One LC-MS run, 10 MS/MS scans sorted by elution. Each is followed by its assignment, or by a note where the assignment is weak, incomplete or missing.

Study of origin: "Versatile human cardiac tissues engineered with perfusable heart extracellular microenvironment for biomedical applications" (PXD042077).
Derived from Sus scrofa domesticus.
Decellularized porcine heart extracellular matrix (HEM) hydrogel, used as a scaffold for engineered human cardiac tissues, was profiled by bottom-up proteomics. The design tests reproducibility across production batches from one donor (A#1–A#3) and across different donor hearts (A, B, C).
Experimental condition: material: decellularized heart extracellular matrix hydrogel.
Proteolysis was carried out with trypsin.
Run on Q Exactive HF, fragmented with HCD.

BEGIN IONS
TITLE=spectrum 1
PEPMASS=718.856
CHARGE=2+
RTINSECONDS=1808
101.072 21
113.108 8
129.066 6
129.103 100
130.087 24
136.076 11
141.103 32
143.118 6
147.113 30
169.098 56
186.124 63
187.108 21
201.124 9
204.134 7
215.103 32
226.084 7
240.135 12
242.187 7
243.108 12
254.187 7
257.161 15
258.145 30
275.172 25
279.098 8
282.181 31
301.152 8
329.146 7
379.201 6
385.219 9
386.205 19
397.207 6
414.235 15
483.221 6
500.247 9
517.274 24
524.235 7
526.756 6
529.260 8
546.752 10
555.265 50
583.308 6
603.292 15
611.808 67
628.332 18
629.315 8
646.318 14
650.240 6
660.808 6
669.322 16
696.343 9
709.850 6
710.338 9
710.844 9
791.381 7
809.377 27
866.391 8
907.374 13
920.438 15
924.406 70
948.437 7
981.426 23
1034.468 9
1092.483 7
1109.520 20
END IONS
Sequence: VDLKD[Carbamidomethyl]YENQQK
Probability: 55%
Could also be: VDLK[Carbamidomethyl]DYENQQK (prob. 20%)
Peak annotations, taking the likeliest candidate: 101.072 is immonium Q; 129.103 is y1-H2O; 130.087 is y1-NH3; 136.076 is immonium Y; 147.113 is y1; 187.108 is a2; 215.103 is b2; 242.187 is int. LK; 243.108 is int. NQ; 257.161 is y2-H2O; 258.145 is y2-NH3; 275.172 is y2; 301.152 is int. KD[Carbamidomethyl]; 385.219 is y3-H2O; 386.205 is y3-NH3; 414.235 is int. LKD[Carbamidomethyl]; 500.247 is y4-NH3; 517.274 is y4; 529.260 is int. DLKD[Carbamidomethyl]; 546.752 is y8-NH3 2+; 555.265 is y8 2+; 603.292 is y9-NH3 2+; 611.808 is y9 2+; 628.332 is b5; 646.318 is y5; 660.808 is y10-NH3 2+; 669.322 is y10 2+; 709.850 is precursor-H2O 2+; 710.338 is precursor-NH3 2+; 710.844 is precursor-NH3 2+ iso1; 809.377 is y6; 920.438 is b7; 981.426 is y7; 1109.520 is y8

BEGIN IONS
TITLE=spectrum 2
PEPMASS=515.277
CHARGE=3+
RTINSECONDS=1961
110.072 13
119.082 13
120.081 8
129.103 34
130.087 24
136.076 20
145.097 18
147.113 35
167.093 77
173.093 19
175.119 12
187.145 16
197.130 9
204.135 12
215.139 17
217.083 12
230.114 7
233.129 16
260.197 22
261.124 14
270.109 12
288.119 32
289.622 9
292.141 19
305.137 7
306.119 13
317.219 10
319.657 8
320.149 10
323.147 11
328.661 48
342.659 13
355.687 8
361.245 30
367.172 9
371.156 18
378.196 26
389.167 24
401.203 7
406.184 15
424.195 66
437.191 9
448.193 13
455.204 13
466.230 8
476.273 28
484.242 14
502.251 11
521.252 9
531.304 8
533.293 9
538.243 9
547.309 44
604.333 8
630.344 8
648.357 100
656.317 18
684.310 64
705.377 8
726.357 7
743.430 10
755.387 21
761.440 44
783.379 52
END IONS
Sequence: [Carbamidomethyl]-TQHPYVLTADTLK
Probability: 40%
Could also be: TQH[Carbamidomethyl]PYVLTADTLK (prob. 30%)
Peak annotations, taking the likeliest candidate: 110.072 is immonium H; 129.103 is y1-H2O; 130.087 is y1-NH3; 136.076 is immonium Y; 145.097 is int. TA-CO; 147.113 is y1; 173.093 is int. TA; 187.145 is int. LT-CO; 197.130 is int. LT-H2O; 215.139 is int. LT; 217.083 is int. DT; 233.129 is int. PY-CO; 260.197 is y2; 261.124 is int. PY; 270.109 is b2-NH3; 288.119 is int. TAD; 342.659 is b5 2+; 361.245 is y3; 389.167 is int. TADT; 401.203 is int. LTAD; 406.184 is b3-H2O; 424.195 is b3; 476.273 is y4; 521.252 is b4; 547.309 is y5; 630.344 is y6-H2O; 648.357 is y6; 656.317 is a5; 684.310 is b5; 743.430 is y7-H2O; 755.387 is a6; 761.440 is y7; 783.379 is b6

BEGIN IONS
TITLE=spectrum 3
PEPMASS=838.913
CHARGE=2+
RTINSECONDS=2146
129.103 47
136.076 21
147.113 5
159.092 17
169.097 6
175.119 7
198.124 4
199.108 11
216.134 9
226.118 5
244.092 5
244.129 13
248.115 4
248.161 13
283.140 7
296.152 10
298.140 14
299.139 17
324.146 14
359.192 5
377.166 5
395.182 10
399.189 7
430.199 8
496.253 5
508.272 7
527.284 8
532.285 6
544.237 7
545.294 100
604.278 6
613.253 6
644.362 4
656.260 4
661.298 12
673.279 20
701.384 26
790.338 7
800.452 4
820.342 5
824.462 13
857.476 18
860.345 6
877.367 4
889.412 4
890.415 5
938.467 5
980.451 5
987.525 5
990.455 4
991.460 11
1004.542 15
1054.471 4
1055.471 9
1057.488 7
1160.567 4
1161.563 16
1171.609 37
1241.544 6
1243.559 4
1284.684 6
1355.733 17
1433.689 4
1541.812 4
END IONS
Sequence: [Carbamidomethyl]-VSGENEFGVGVPAETK
Probability: 70%
Peak annotations: 129.103 is a1; 147.113 is y1; 169.097 is int. PA; 216.134 is a2; 226.118 is b2-H2O; 244.092 is int. EN; 244.129 is b2; 248.161 is y2; 283.140 is b3-H2O; 298.140 is int. PAE; 359.192 is y3-H2O; 399.189 is int. PAET; 527.284 is y5-H2O; 544.237 is b5; 545.294 is y5; 644.362 is y6; 673.279 is b6; 701.384 is y7; 800.452 is y8; 820.342 is b7; 857.476 is y9; 860.345 is b8-NH3; 877.367 is b8; 987.525 is y10-NH3; 1004.542 is y10; 1433.689 is y14

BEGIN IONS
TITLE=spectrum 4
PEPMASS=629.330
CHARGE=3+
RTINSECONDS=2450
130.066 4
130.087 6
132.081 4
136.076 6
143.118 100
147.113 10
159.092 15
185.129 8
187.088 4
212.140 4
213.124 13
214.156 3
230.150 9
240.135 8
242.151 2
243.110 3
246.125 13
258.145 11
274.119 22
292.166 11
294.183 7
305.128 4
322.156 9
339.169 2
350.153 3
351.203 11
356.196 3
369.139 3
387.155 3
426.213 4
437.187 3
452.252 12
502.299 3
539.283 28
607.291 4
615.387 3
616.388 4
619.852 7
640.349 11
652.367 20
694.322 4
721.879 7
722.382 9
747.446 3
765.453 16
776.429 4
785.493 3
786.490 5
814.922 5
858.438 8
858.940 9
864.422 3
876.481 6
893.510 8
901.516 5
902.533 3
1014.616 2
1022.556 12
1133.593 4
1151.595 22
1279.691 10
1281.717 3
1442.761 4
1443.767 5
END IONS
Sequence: [Carbamidomethyl]-ISWYKEEQLLSTGFK
Probability: 90%
Modified residues: carbamidomethylation on the N-terminus
Cleavages seen: 14 of 14
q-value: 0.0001
Peak annotations: 130.087 is y1-NH3; 136.076 is immonium Y; 143.118 is a1; 147.113 is y1; 159.092 is immonium W; 214.156 is int. QL-CO; 230.150 is a2; 240.135 is b2-H2O; 242.151 is int. QL; 246.125 is int. SW-CO; 258.145 is b2; 274.119 is int. SW; 292.166 is int. YK; 294.183 is y2; 322.156 is int. WY-CO; 350.153 is int. WY; 351.203 is y3; 369.139 is int. EEQ-H2O; 387.155 is int. EEQ; 426.213 is b3-H2O; 452.252 is y4; 539.283 is y5; 607.291 is b4; 640.349 is y11 2+; 652.367 is y6; 721.879 is y12 2+; 722.382 is y12 2+ iso1; 747.446 is y7-H2O; 765.453 is y7; 814.922 is y13 2+; 858.438 is y14 2+; 858.940 is y14 2+ iso1; 864.422 is b6; 876.481 is y8-NH3; 893.510 is y8; 1022.556 is y9; 1133.593 is y10-H2O; 1151.595 is y10; 1279.691 is y11; 1442.761 is y12; 1443.767 is y12 iso1

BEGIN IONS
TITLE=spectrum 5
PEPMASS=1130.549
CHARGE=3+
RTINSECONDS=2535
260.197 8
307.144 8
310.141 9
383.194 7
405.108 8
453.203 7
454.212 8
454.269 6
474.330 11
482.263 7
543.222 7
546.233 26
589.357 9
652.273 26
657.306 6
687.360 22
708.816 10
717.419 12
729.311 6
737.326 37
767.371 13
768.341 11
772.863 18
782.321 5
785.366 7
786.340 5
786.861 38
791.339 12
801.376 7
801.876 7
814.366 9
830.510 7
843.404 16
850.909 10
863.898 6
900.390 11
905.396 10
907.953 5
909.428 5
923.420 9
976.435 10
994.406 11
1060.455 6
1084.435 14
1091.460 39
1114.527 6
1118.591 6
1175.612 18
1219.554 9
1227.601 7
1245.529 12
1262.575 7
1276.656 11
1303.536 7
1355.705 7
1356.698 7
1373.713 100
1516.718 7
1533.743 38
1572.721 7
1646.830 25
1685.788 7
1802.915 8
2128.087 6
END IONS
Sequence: unassigned

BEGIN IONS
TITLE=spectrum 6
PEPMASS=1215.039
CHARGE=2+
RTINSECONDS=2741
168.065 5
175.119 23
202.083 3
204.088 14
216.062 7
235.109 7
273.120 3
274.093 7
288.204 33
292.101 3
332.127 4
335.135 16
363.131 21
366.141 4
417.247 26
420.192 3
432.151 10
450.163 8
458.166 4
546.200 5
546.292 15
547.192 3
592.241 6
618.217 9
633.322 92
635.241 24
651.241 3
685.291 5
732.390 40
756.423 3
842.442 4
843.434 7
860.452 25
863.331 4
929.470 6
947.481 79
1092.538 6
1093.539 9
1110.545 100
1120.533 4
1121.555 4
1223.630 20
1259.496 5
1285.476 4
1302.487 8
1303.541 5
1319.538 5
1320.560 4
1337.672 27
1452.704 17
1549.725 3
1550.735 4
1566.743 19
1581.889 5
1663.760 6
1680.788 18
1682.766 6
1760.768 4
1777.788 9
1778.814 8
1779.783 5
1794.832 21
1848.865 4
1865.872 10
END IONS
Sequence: [Carbamyl]-GDFSNANNNDNIYSQVSEELR
Probability: 75%
Peak annotations: 175.119 is y1; 202.083 is int. SN; 216.062 is b2; 235.109 is int. FS; 273.120 is int. SNA; 288.204 is y2; 335.135 is a3; 363.131 is b3; 417.247 is y3; 420.192 is int. FSNA; 432.151 is b4-H2O; 450.163 is b4; 458.166 is int. NNND; 546.200 is b5-H2O; 546.292 is y4; 618.217 is b6-NH3; 633.322 is y5; 635.241 is b6; 732.390 is y6; 842.442 is y7-H2O; 860.452 is y7; 863.331 is b8; 929.470 is y8-H2O; 947.481 is y8; 1092.538 is y9-H2O; 1110.545 is y9; 1223.630 is y10; 1319.538 is b12; 1337.672 is y11; 1452.704 is y12; 1549.725 is y13-NH3; 1550.735 is y13-NH3 iso1; 1566.743 is y13; 1663.760 is y14-NH3; 1680.788 is y14; 1777.788 is y15-NH3; 1794.832 is y15; 1865.872 is y16

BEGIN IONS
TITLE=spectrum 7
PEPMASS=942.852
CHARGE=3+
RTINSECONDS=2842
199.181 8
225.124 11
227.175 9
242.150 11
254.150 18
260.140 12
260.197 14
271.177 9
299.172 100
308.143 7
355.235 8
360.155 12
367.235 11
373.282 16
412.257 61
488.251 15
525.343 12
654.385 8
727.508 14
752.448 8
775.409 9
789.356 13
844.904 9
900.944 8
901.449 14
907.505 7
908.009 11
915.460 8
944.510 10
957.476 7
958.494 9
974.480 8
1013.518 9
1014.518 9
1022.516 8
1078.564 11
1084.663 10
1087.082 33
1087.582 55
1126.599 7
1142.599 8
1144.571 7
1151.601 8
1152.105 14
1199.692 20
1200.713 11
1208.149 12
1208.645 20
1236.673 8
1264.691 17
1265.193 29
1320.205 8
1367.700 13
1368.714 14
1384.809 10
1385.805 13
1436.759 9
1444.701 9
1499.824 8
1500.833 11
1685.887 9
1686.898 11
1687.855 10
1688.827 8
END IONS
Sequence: [Carbamidomethyl]-LQLLEPFDKWDGKDLEDLQILIK
Probability: 70%
Peak annotations: 199.181 is int. LL-CO; 227.175 is int. LL; 242.150 is int. QL; 260.197 is y2; 271.177 is a2; 299.172 is b2; 355.235 is int. QLL; 360.155 is int. PFD; 373.282 is y3; 412.257 is b3; 488.251 is int. PFDK; 525.343 is b4; 654.385 is b5; 727.508 is y6; 789.356 is int. PFDKWD; 907.505 is y15 2+; 908.009 is y15 2+ iso1; 1078.564 is y18-NH3 2+; 1084.663 is y9; 1087.082 is y18 2+; 1087.582 is y18 2+ iso1; 1142.599 is y19-H2O 2+; 1151.601 is y19 2+; 1152.105 is y19 2+ iso1; 1199.692 is y10; 1208.149 is y20 2+; 1208.645 is y20 2+ iso1; 1264.691 is y21 2+; 1265.193 is y21 2+ iso1; 1320.205 is y22-NH3 2+; 1384.809 is y12; 1385.805 is y12 iso1; 1499.824 is y13; 1500.833 is y13 iso1

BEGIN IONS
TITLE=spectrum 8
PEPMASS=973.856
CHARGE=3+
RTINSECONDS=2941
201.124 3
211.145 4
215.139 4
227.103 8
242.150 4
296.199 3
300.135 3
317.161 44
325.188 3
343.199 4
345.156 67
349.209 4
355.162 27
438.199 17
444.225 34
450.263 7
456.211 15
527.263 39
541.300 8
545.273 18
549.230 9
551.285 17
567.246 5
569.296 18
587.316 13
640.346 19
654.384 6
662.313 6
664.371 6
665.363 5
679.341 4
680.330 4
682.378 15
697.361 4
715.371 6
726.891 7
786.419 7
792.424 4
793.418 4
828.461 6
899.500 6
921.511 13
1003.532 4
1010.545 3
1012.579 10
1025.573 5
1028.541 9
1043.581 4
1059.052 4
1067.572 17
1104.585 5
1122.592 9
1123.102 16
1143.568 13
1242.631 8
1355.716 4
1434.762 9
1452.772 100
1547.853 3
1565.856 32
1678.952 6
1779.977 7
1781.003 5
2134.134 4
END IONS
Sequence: [Carbamidomethyl]-TWVTLQPEQTILPLVDEALQHTTTK
Probability: 70%
Peak annotations: 201.124 is int. VT; 211.145 is int. LP; 215.139 is int. TL; 227.103 is int. PE; 242.150 is int. LQ; 317.161 is a2; 325.188 is int. TLQ-H2O; 343.199 is int. TLQ; 345.156 is b2; 349.209 is y3; 355.162 is int. QPE; 444.225 is b3; 450.263 is y4; 456.211 is int. PEQT; 527.263 is b4-H2O; 545.273 is b4; 569.296 is int. PEQTI; 587.316 is y5; 640.346 is b5-H2O; 682.378 is int. PEQTIL; 697.361 is y6-H2O; 715.371 is y6; 726.891 is y13 2+; 786.419 is b6; 828.461 is y7; 899.500 is y8; 1028.541 is y9; 1059.052 is y19-NH3 2+; 1067.572 is y19 2+; 1122.592 is y20-H2O 2+; 1123.102 is y20-NH3 2+; 1143.568 is y10; 1242.631 is y11; 1355.716 is y12; 1434.762 is y13-H2O; 1452.772 is y13; 1547.853 is y14-H2O; 1565.856 is y14; 1678.952 is y15; 1779.977 is y16; 2134.134 is y19

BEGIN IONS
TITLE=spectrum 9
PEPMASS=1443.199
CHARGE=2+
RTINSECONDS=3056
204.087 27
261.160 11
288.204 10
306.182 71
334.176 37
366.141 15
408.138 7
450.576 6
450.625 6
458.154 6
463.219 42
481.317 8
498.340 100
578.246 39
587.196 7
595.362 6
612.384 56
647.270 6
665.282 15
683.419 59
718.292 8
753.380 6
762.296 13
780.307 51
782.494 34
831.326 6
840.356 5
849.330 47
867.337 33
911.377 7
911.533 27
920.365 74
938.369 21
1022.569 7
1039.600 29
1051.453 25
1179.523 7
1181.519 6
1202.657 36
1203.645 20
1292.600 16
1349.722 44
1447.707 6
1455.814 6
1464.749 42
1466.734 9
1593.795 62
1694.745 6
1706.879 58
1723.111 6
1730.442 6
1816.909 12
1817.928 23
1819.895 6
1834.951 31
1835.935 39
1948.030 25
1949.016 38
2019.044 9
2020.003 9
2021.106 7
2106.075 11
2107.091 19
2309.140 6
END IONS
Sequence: [Carbamidomethyl]-IYEDSDSALQLEDFYQEVANPLLR
Probability: 75%
Peak annotations: 288.204 is y2; 306.182 is a2; 334.176 is b2; 408.138 is int. YED; 463.219 is b3; 481.317 is y4-NH3; 498.340 is y4; 578.246 is b4; 595.362 is y5-NH3; 612.384 is y5; 647.270 is b5-H2O; 665.282 is b5; 683.419 is y6; 762.296 is b6-H2O; 780.307 is b6; 782.494 is y7; 849.330 is b7-H2O; 867.337 is b7; 911.533 is y8; 920.365 is b8-H2O; 938.369 is b8; 1022.569 is y9-NH3; 1039.600 is y9; 1051.453 is b9; 1179.523 is b10; 1202.657 is y10; 1292.600 is b11; 1349.722 is y11; 1464.749 is y12; 1593.795 is y13; 1706.879 is y14; 1816.909 is y15-H2O; 1817.928 is y15-NH3; 1834.951 is y15; 1948.030 is y16; 2019.044 is y17; 2106.075 is y18; 2107.091 is y18 iso1

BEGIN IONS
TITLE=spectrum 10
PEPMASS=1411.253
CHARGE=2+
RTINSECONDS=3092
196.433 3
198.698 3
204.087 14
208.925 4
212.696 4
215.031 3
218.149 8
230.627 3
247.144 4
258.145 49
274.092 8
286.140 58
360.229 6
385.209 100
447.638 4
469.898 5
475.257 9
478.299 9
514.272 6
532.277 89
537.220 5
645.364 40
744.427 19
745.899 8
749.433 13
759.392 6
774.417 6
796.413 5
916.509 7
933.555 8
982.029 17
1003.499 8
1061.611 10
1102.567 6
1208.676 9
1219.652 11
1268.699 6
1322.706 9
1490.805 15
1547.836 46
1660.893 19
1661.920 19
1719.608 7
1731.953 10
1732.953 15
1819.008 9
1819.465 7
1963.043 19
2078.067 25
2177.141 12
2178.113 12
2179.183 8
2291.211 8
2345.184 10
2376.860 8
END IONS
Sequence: [Carbamidomethyl]-DIVFLVDGSSALGPANFQAIRDFIAK
Probability: 75%
Peak annotations: 218.149 is y2; 247.144 is int. VF; 258.145 is a2; 286.140 is b2; 360.229 is int. IVF; 385.209 is b3; 475.257 is int. FLVD; 478.299 is y4; 514.272 is b4-H2O; 532.277 is b4; 645.364 is b5; 744.427 is b6; 745.899 is y13 2+; 749.433 is y6; 774.417 is y14 2+; 916.509 is y8-NH3; 933.555 is y8; 982.029 is y19 2+; 1003.499 is b9; 1061.611 is y9; 1208.676 is y10; 1268.699 is y24 2+; 1322.706 is y11; 1490.805 is y13; 1547.836 is y14; 1660.893 is y15; 1731.953 is y16; 1732.953 is y16 iso1; 1819.008 is y17; 1963.043 is y19; 2078.067 is y20; 2177.141 is y21